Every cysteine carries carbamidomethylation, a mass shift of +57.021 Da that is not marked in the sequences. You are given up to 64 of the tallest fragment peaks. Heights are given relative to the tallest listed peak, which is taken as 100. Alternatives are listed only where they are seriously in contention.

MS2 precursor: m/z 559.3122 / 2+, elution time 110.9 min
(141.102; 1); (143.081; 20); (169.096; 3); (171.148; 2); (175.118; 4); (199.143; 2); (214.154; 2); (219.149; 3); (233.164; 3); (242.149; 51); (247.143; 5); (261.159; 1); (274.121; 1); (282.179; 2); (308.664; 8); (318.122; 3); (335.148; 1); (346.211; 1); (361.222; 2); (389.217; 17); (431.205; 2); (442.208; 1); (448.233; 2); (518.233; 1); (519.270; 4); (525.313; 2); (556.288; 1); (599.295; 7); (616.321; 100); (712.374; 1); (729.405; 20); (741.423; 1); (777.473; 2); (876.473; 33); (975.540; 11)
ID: (+43.01)-VVFLPALCR (0.99)
Elemental formula: C51H84N14O12S; Precursor error: -1.4 ppm; Backbone bonds with an ion: 8 of 8; Protein match: Large ribosomal subunit protein eL8 (RPL7A, P62424); Organism: Homo sapiens
Peak identities: 175.118 [y1]; 335.148 [y2]; 448.233 [y3]; 519.270 [y4]; 616.321 [y5]; 308.664 [y5++]; 729.405 [y6]; 876.473 [y7]; 975.540 [y8]; 143.081 [b1]; 242.149 [b2]; 389.217 [b3]; 318.122 [y2-NH3]; 431.205 [y3-NH3]; 599.295 [y5-NH3]; 712.374 [y6-NH3]; 214.154 [a2]; 361.222 [a3]; 141.102 [PA-CO internal]; 169.096 [PA internal]; 219.149 [VF-CO internal]; 233.164 [FL-CO internal]; 247.143 [VF internal]; 261.159 [FL internal]; 274.121 [LC internal]; 282.179 [LPA internal]; 442.208 [PALC internal]

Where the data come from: Organism(s): Homo sapiens. Sample conditions: strain: NB4; material: cells; medium: RPMI-1640; method: label-free nanoLC-MS/MS, Q Exactive, Top10 HCD. For these spectra the fragmentation method was HCD.